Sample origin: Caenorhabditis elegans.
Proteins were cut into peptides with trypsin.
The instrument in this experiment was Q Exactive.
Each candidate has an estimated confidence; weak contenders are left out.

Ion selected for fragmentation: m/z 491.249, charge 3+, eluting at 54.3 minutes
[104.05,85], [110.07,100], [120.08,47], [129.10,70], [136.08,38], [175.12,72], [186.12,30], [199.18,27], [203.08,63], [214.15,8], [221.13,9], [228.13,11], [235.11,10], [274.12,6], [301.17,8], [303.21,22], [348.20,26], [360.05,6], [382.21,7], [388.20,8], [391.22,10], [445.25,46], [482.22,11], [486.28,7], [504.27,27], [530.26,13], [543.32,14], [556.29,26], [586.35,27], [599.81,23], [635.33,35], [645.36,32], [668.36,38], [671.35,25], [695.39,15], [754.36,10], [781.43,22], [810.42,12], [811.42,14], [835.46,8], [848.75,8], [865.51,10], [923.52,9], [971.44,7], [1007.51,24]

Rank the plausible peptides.
MAASTSIDHLAGAAR
ID confidence: almost certain, 99%

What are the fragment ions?
* 175.12 = y1 +R
* 445.25 = y5
* 695.39 = y7 +HL
* 348.20 = y7 2+
* 810.42 = y8 +D
* 556.29 = y11 2+ +TSI
* 599.81 = y12 2+ +S
* 635.33 = y13 2+ +A
* 203.08 = b2 +MA
* 274.12 = b3 +A
* 104.05 = imm. M
* 110.07 = imm. H

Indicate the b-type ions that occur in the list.
b2 and b3.

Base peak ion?
The peak at m/z 110.07 belongs to imm. H, i.e. the immonium ion of histidine.